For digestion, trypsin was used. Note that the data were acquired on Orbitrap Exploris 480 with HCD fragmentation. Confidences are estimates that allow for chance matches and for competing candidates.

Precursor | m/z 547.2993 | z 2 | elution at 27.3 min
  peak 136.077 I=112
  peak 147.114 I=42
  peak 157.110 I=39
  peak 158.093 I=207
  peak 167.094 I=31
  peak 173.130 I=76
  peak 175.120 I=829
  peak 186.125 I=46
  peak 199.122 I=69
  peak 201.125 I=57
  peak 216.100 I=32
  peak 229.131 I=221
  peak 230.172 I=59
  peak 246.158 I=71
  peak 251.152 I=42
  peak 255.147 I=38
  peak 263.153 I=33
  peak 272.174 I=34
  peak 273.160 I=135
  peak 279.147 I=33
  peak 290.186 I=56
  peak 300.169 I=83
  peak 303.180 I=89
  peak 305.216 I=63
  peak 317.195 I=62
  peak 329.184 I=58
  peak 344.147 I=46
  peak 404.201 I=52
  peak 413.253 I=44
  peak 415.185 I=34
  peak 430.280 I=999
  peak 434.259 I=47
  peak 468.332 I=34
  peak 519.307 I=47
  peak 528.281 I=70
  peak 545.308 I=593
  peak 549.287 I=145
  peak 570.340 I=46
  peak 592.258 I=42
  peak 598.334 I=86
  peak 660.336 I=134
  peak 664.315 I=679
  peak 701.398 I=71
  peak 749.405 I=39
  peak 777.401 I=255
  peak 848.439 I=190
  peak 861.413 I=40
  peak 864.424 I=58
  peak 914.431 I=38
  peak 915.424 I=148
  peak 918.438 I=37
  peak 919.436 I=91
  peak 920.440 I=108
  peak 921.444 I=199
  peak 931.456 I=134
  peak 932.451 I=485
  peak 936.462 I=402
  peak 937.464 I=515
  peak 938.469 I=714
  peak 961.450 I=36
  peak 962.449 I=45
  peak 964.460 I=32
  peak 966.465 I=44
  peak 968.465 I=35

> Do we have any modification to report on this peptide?
Yes, the peptide carries a TMTpro tag on the N-terminus.

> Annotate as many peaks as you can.
| m/z | ion |
|---|---|
| 175.120 | y1 |
| 246.158 | y2 |
| 317.195 | y3 |
| 430.280 | y4 |
| 545.308 | y5 |
| 273.160 | y5++ |
| 660.336 | y6 |
| 434.259 | b1 |
| 549.287 | b2 |
| 664.315 | b3 |
| 777.401 | b4 |
| 848.439 | b5 |
| 157.110 | y1-H2O |
| 158.093 | y1-NH3 |
| 229.131 | y2-NH3 |
| 300.169 | y3-NH3 |
| 413.253 | y4-NH3 |
| 528.281 | y5-NH3 |
| 749.405 | a4 |
| 344.147 | int. DDL |
| 415.185 | int. DDLA |
| 305.216 | cleaved tag |

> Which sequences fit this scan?
[TMTpro]-EDDLAAR
Chance of being right: 99%
Other candidates: none in contention

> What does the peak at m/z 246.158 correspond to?
m/z 246.158 is y2: the last 2 residues (AR), charge 1+.

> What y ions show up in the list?
y1, y2, y3, y4, y5 and y6.

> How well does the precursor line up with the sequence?
Theoretical m/z 547.2941; mass error +9.6 ppm.